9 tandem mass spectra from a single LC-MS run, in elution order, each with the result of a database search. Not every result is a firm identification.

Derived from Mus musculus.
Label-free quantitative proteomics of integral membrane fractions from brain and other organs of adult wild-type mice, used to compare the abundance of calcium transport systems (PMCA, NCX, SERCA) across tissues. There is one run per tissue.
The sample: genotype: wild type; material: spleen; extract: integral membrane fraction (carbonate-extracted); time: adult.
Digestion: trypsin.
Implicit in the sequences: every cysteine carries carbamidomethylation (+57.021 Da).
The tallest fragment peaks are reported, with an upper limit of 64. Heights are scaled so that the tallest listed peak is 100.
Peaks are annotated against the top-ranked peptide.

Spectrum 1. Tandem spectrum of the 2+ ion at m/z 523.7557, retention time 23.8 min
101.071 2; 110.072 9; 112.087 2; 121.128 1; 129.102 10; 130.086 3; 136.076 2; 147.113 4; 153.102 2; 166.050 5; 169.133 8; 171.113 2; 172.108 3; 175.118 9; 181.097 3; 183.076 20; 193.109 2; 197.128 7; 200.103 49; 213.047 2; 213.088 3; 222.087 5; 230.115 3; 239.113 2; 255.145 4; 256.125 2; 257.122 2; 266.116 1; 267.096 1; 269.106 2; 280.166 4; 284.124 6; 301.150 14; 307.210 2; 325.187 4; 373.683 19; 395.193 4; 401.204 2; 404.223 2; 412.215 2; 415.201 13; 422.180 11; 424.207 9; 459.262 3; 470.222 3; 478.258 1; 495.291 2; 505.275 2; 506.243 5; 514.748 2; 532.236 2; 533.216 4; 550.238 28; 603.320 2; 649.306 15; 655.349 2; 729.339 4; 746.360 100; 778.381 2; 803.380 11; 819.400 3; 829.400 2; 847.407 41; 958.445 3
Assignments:
  175.118 y1
  422.180 y3
  550.238 y4
  649.306 y5
  746.360 y6
  373.683 y6^2+
  847.407 y7
  424.207 y7^2+
  200.103 b2
  301.150 b3
  533.216 y4-17
  729.339 y6-17
  829.400 y7-18
  415.201 y7-18^2+
  958.445 y8-17
  183.076 b2-17
  284.124 b3-17
  172.108 a2
  514.748 p-18^2+
  169.133 PV-28 internal
  197.128 PV internal
  230.115 QT internal
  325.187 PVQ internal
  412.215 PVQS internal
  101.071 imm(Q)
  112.087 imm(R-17)
Candidate: AQTPVQSCR (confidence 0.99)
Elemental formula: C41H71N15O15S
Monoisotopic mass: 1045.4975 Da
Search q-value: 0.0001
Protein match: Endoglin (Eng, Q63961)

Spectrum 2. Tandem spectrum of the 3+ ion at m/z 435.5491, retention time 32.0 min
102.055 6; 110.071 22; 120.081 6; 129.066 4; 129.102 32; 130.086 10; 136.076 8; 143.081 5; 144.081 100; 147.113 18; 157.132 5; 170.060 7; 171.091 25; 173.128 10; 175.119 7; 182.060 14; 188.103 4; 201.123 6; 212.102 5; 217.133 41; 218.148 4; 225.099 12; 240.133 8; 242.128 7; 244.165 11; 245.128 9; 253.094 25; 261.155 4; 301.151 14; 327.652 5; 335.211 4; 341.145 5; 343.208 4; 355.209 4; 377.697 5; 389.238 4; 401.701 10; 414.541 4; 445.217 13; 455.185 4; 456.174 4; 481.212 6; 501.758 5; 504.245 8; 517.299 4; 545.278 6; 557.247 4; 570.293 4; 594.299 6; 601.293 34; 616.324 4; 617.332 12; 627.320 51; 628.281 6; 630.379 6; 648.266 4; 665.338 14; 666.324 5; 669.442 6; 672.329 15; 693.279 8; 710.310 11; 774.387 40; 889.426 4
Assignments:
  175.119 y1
  594.299 y4
  665.338 y5
  401.701 y6^2+
  889.426 y7
  445.217 y7^2+
  501.758 y8^2+
  545.278 y9^2+
  557.247 b10-17^2+
  188.103 a2
  110.071 imm(H)
  136.076 imm(Y)
Candidate: NTSLSHAQQYR (confidence 0.90)
Elemental formula: C54H85N19O19
Monoisotopic mass: 1303.6269 Da
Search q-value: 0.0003
Protein match: Battenin (Cln3, Q61124)

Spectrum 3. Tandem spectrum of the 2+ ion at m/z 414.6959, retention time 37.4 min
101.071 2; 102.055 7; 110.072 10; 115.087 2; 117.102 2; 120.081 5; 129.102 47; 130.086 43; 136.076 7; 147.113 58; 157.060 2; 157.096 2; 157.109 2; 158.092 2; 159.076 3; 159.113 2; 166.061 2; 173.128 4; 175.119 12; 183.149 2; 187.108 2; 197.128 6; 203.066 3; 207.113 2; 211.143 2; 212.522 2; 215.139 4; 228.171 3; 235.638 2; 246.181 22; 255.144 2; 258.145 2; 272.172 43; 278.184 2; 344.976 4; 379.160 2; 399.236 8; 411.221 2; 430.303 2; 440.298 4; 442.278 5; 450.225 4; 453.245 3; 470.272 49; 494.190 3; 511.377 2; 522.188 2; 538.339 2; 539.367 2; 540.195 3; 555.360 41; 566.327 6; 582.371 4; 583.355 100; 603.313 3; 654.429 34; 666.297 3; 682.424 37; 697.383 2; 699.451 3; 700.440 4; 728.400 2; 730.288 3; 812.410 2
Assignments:
  147.113 y1
  129.102 y1-18
  130.086 y1-17
  101.071 imm(Q)
  102.055 imm(E)
  110.072 imm(H)
Candidate: TAQEHDK (confidence 0.60)

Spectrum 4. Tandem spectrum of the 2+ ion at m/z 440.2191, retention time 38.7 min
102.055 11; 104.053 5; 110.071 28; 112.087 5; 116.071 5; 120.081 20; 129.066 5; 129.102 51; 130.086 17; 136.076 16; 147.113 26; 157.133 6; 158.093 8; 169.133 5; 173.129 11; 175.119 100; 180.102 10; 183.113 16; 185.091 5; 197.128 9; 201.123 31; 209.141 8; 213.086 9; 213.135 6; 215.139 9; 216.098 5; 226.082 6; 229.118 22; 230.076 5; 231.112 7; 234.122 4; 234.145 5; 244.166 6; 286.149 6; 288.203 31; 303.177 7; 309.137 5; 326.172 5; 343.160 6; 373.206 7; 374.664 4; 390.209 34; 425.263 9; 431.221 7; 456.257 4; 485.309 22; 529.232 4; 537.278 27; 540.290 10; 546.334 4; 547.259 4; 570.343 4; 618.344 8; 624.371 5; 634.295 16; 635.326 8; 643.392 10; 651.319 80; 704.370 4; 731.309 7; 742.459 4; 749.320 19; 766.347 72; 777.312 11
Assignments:
  175.119 y1
  303.177 y2
  390.209 y3
  537.278 y4
  651.319 y5
  766.347 y6
  229.118 b2
  343.160 b3
  158.093 y1-17
  286.149 y2-17
  634.295 y5-17
  749.320 y6-17
  201.123 a2
  216.098 SQ internal
  230.076 DN internal
  112.087 imm(R-17)
  120.081 imm(F)
Candidate: LDNFSQR (confidence 0.99)
Elemental formula: C37H58N12O13
Monoisotopic mass: 878.4246 Da
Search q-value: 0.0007
Protein match: Tyrosine-protein kinase Mer (Mertk, Q60805)

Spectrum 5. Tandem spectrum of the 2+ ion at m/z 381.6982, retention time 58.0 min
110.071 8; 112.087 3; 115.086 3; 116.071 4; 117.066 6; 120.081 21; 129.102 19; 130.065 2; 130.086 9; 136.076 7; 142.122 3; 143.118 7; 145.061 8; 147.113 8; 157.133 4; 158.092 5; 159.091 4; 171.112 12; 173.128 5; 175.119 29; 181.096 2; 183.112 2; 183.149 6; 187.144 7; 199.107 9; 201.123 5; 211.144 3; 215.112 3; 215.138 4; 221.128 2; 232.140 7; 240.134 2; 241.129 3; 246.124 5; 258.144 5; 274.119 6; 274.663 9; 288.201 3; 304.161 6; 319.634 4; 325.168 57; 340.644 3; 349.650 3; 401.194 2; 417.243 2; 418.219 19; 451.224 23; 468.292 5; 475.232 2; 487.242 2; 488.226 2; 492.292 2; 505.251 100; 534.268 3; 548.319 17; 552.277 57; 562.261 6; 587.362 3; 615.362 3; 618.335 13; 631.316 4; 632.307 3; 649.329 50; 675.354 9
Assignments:
  175.119 y1
  232.140 y2
  418.219 y3
  505.251 y4
  618.335 y5
  675.354 y6
  145.061 b2
  258.144 b3
  158.092 y1-17
  215.112 y2-17
  401.194 y3-17
  487.242 y4-18
  488.226 y4-17
  240.134 b3-18
  117.066 a2
  112.087 imm(R-17)
  159.091 imm(W)
Candidate: SGISWGR (confidence 0.99)
Elemental formula: C33H51N11O10
Monoisotopic mass: 761.3820 Da
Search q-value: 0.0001
Protein match: Bcl-2 homologous antagonist/killer (Bak1, O08734)

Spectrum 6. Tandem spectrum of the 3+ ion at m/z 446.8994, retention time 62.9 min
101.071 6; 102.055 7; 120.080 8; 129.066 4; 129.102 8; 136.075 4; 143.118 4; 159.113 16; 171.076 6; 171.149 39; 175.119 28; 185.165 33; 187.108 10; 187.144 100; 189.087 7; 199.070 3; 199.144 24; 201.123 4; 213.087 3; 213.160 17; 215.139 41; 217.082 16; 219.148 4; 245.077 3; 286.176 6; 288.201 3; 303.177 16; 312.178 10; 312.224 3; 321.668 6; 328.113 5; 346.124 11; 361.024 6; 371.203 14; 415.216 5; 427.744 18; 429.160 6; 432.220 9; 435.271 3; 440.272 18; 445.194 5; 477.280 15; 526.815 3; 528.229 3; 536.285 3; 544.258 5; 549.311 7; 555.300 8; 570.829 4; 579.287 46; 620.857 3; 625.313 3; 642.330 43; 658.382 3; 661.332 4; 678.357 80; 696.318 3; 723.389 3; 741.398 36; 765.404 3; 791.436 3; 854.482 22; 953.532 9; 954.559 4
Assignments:
  175.119 y1
  288.201 y2
  435.271 y3
  549.311 y4
  678.357 y5
  661.332 b6
  102.055 imm(E)
  120.080 imm(F)
Candidate: KICTASENFLR (confidence 0.99)
Elemental formula: C57H95N17O18S
Monoisotopic mass: 1337.6762 Da
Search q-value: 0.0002
Protein match: Neuronal membrane glycoprotein M6-a (Gpm6a, P35802)
Probable second peptide in the scan: VVTDETSVVLVSDKHR (4+), giving b2 199.144, y2 312.178, b4 415.216, y3 440.272, b5 544.258, y4 555.300, y5 642.330, y6 741.398, y7 854.482

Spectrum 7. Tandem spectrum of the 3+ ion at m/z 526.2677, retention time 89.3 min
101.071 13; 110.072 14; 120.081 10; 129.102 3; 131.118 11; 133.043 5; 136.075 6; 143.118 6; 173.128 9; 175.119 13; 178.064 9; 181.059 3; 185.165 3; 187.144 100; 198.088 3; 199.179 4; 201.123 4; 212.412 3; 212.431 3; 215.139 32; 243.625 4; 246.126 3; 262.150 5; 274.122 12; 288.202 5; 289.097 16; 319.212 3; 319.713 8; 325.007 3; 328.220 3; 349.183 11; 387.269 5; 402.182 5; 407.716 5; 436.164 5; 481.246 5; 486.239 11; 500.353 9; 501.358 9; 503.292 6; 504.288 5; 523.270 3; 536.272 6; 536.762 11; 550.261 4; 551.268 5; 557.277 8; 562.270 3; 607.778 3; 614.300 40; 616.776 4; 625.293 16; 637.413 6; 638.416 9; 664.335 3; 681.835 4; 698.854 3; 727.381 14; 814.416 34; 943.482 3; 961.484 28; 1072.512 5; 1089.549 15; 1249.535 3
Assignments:
  175.119 y1
  262.150 y2
  349.183 y3
  486.239 y4
  243.625 y4^2+
  557.277 y5
  614.300 y6
  727.381 y7
  814.416 y8
  407.716 y8^2+
  961.484 y9
  481.246 y9^2+
  1089.549 y10
  625.293 y11^2+
  681.835 y12^2+
  215.139 b2
  328.220 b3
  943.482 y9-18
  1072.512 y10-17
  536.272 y10-18^2+
  536.762 y10-17^2+
  616.776 y11-17^2+
  187.144 a2
  173.128 SL-28 internal
  201.123 SL internal
  246.126 LC-28 internal
  274.122 LC internal
  289.097 CQ internal
  402.182 LCQ internal
  436.164 CQF internal
  101.071 imm(Q)
  110.072 imm(H)
  120.081 imm(F)
  133.043 imm(C(cam))
Candidate: TLLCQFSLGAHSSR (confidence 0.99)
Elemental formula: C67H109N21O21S
Monoisotopic mass: 1575.7828 Da
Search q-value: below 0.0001
Protein match: Sialoadhesin (Siglec1, Q62230)

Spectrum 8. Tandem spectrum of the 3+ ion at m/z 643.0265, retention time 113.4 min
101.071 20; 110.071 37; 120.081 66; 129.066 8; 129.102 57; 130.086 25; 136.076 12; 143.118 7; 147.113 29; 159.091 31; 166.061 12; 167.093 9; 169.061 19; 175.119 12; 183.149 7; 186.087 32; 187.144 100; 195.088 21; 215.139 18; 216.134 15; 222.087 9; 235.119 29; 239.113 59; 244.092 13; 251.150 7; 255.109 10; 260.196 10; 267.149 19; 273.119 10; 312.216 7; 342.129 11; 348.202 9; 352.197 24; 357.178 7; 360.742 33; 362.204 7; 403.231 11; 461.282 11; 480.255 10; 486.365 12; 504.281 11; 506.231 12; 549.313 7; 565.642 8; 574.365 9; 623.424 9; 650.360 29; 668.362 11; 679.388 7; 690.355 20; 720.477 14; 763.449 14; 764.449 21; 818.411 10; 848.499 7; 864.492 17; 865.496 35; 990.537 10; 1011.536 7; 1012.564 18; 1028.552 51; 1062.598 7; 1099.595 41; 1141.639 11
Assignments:
  147.113 y1
  403.231 y4
  504.281 y5
  690.355 y6
  818.411 y7
  1028.552 y9
  1141.639 y10
  215.139 b2
  129.102 y1-18
  130.086 y1-17
  1011.536 y9-17
  187.144 a2
  357.178 IQD internal
  101.071 imm(Q)
  159.091 imm(W)
Candidate: TIQDISKLPLQWTAGQK (confidence 0.99)
Elemental formula: C87H143N23O26
Monoisotopic mass: 1926.0575 Da
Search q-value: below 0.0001
Protein match: CD177 antigen (Cd177, Q8R2S8)
Probable second peptide in the scan: GQSFTITLNFR (2+), giving y1 175.119, b2 186.087, b3 273.119, y4 549.313, y5 650.360, y6 763.449, y7 864.492

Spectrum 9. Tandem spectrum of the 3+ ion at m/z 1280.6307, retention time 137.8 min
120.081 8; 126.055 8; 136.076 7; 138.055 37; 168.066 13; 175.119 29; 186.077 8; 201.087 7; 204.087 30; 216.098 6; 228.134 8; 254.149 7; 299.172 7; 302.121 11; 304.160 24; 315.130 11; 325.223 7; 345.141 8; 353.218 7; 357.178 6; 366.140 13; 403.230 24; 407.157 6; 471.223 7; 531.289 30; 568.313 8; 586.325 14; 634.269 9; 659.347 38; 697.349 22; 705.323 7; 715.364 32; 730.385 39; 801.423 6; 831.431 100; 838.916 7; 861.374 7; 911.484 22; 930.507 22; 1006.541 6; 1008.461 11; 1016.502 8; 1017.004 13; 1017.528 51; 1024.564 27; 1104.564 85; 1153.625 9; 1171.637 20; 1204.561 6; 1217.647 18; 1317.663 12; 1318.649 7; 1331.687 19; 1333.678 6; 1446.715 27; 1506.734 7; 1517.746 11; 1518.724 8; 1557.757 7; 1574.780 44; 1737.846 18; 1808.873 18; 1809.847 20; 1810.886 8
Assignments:
  175.119 y1
  304.160 y2
  403.230 y3
  531.289 y4
  659.347 y5
  730.385 y6
  831.431 y7
  930.507 y8
  1017.528 y9
  1104.564 y10
  1217.647 y11
  1331.687 y12
  1446.715 y13
  1517.746 y14
  1574.780 y15
  1737.846 y16
  1808.873 y17
  586.325 b6
  715.364 b7
  911.484 b9
  1024.564 b10
  1171.637 b11
  357.178 y6-17^2+
  1557.757 y15-17
  254.149 b3-18
  353.218 b4-18
  568.313 b6-18
  697.349 b7-18
  1153.625 b11-18
  201.087 AE internal
  216.098 SQ internal
  228.134 NI internal
  299.172 NIA internal
  315.130 AEN internal
  345.141 SQE internal
  407.157 YGAD internal
  120.081 imm(F)
  136.076 imm(Y)
Candidate: IGTVSQEPVLFSCSVAENIAYGADNLSSVTAQQVER (confidence 0.99)
Elemental formula: C164H263N45O59S
Monoisotopic mass: 3838.8683 Da
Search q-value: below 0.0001
Protein match: ATP-binding cassette sub-family B member 10, mitochondrial (Abcb10, Q9JI39)